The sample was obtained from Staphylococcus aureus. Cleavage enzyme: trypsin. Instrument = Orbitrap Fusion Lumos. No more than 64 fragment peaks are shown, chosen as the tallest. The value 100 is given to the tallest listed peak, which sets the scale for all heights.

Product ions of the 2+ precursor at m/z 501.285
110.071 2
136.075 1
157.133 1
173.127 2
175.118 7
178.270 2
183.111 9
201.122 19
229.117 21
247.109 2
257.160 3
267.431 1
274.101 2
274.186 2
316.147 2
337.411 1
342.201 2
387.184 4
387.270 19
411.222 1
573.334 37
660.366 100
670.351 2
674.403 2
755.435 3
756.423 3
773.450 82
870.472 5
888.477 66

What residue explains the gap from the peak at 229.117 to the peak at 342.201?
They sit 113.084 apart, and that matches leucine or isoleucine (L/I) (residue mass 113.084).

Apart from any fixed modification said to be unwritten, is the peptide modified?
No reportable modification.

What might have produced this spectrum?
LDLSADIVR
Probability correct: 0.99

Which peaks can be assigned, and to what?
175.118 = y1 | 274.186 = y2 | 387.270 = y3 | 573.334 = y5 | 660.366 = y6 | 773.450 = y7 | 888.477 = y8 | 229.117 = b2 | 342.201 = b3 | 257.160 = y2-NH3 | 755.435 = y7-H2O | 756.423 = y7-NH3 | 870.472 = y8-H2O | 411.222 = b4-H2O | 201.122 = a2 | 274.101 = int SAD | 316.147 = int DLS | 387.184 = int DLSA

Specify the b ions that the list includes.
b2 and b3.

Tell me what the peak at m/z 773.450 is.
The signal at m/z 773.450 is annotated y7: the last 7 residues (LSADIVR), charge 1+.

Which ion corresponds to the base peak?
m/z 660.366 is labelled y6, which refers to the last 6 residues (SADIVR), charge 1+.

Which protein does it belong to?
DNA polymerase beta (TMSFP482_10290, A0A5S9C473), residues 502 to 510 (shared; other genes: 3).